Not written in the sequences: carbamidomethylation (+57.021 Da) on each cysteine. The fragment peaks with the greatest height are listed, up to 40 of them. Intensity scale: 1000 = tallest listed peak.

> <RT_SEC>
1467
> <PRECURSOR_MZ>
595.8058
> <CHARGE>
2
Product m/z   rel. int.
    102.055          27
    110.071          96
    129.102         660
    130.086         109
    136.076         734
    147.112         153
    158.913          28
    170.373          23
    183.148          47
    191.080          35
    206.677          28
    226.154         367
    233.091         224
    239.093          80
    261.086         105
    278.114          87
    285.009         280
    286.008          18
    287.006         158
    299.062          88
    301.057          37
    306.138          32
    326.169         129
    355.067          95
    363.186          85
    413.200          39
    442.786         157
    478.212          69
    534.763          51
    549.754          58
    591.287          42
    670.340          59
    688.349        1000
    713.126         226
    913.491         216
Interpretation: YNPKPLDSEK - 99%
Modified residues: none
Theoretical neutral mass: 1189.5979 Da
Mass error: -0.7 ppm
Bond coverage: 5 of 9
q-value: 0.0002
Source protein: Tetratricopeptide repeat protein (HMPREF9195_01584, A0AA87NQ19)
Precursor neutral mass: 1189.597 Da
Residues the ladder does not order: Y1-N2, P3-K4, P5-L6, S8-E9
Annotation: 688.349: y6; 136.076: immonium Y; 129.102: y1-H2O; 226.154: int(PK); 913.491: y8; 147.112: y1; 326.169: int(PLD); 130.086: y1-NH3; 261.086: b2-NH3; 278.114: b2; 363.186: y3; 478.212: y4; 670.340: y6-H2O; 413.200: int(PLDS); 102.055: immonium E

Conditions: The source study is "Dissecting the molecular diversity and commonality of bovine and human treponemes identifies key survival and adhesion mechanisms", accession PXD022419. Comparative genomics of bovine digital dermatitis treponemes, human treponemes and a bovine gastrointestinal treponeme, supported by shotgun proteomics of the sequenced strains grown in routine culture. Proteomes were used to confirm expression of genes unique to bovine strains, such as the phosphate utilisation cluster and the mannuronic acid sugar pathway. Proteolysis: trypsin. Instrument: Q Exactive.